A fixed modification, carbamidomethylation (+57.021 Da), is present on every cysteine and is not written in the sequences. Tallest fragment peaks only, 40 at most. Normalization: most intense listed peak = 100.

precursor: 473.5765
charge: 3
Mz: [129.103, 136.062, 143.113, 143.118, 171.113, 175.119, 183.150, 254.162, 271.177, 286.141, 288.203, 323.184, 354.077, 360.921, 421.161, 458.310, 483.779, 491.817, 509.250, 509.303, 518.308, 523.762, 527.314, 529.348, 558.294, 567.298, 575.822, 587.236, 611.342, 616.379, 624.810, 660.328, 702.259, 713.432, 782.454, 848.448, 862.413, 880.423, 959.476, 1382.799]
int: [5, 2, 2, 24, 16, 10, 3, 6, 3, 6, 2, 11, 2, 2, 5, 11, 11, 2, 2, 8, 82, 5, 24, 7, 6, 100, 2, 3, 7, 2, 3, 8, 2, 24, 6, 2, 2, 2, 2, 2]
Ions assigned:
| m/z | ion |
|---|---|
| 567.298 | y10++ |
| 518.308 | y10-H3PO4++ |
| 713.432 | y7 |
| 143.118 | a2 |
| 171.113 | b2 |
| 458.310 | y4 |
| 175.119 | y1 |
| 660.328 | y12++ |
| 529.348 | y5 |
| 611.342 | y12-H3PO4++ |
| 558.294 | y10-H2O++ |
| 286.141 | b3 |
| 782.454 | y8-H3PO4 |
| 254.162 | int. PR |
| 421.161 | int. PRS[Phospho] |
| 624.810 | y11++ |
| 271.177 | y2-NH3 |
| 288.203 | y2 |
| 616.379 | y6 |
| 575.822 | y11-H3PO4++ |
| 862.413 | y8-H2O |
| 880.423 | y8 |
Peptide matches:
  VADPRS[Phospho]PSAGILR (prob. 99%)
Mods: phosphorylation on S6
Theoretical neutral mass: 1417.7079 Da
Bonds covered: 10 of 12
Measured neutral mass: 1417.708 Da
Residues the ladder does not order: P4-R5, G10-I11

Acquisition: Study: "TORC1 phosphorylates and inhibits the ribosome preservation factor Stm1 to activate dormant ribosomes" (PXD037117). The study covers Saccharomyces cerevisiae and Homo sapiens. Cells lysed in guanidine HCl, reduced, alkylated with chloroacetamide, trypsin digested, C18 desalted, Fe(III)-IMAC phosphopeptide enrichment; EASY-nLC 1200 C18 nanoLC, Orbitrap Fusion Lumos DDA with HCD and Orbitrap MS2. Sample conditions: extract: phosphopeptides (Fe(III)-IMAC enrichment). Mass spectrometer used: Orbitrap Fusion Lumos.